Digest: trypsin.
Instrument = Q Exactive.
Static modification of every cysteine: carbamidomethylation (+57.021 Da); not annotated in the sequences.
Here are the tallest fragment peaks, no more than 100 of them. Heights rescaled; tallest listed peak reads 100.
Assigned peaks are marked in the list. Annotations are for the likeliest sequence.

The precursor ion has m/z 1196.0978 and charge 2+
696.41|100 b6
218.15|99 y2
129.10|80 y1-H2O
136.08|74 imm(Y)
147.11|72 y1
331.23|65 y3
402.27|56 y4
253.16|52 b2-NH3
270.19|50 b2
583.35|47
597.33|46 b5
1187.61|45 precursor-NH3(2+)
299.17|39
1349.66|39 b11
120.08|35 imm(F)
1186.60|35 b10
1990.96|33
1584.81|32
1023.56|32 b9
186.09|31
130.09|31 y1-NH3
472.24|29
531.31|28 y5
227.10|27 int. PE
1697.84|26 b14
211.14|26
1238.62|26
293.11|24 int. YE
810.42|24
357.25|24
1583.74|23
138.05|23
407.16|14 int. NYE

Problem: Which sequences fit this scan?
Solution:
1. LRPTEVPETYYSFNYEALAK | very strong

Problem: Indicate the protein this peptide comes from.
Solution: Ectonucleotide pyrophosphatase/phosphodiesterase family member 1 (Enpp1, Q924C3), residues 439 to 458.

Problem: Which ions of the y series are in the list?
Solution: y1, y2, y3, y4 and y5.

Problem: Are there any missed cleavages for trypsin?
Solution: None.

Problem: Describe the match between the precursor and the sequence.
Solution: The calculated m/z equals 1196.0970; accordingly, the error equals +0.7 ppm.